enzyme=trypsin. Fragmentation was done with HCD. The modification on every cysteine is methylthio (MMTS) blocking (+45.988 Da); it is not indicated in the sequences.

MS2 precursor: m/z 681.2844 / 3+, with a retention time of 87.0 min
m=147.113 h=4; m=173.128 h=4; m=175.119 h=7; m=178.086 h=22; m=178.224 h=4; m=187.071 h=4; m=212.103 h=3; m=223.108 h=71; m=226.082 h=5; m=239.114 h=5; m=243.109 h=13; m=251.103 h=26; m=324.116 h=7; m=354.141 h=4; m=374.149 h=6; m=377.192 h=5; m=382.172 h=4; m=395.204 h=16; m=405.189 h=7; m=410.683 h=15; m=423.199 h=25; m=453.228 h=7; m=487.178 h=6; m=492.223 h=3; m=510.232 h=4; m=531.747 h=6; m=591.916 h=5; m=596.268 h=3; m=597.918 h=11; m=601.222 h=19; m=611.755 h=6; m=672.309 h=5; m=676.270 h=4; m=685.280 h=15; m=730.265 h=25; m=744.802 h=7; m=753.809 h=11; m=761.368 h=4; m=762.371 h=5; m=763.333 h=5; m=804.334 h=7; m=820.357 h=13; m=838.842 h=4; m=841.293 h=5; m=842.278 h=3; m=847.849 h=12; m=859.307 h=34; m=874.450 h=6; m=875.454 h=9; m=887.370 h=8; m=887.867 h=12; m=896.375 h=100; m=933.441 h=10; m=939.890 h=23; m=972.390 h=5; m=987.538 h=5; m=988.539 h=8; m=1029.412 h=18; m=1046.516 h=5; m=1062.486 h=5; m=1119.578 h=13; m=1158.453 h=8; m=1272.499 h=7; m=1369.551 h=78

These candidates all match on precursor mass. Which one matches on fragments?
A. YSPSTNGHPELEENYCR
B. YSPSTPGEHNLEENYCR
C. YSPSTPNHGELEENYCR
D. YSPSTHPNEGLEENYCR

Answer: D

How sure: confident, 99%
Identified fragments: 896.375 y15++ | 1369.551 y11 | 223.108 a2 | 859.307 y6 | 251.103 b2 | 730.265 y5 | 423.199 internal PSTH | 939.890 y16++ | 601.222 y4 | 1029.412 y8 | 685.280 y11++ | 847.849 y14++ | 887.867 y15-NH3++ | 597.918 y15+++ | 753.809 y12++ | 887.370 y15-H2O++ | 1158.453 y9 | 1272.499 y10 | 175.119 y1 | 804.334 y13++ | 324.116 y2 | 744.802 y12-H2O++ | 487.178 y3 | 972.390 y7 | 841.293 y6-H2O | 239.114 internal TH | 676.270 y11-H2O++ | 187.071 internal EG | 838.842 y14-H2O++ | 842.278 y6-NH3 | 212.103 internal PN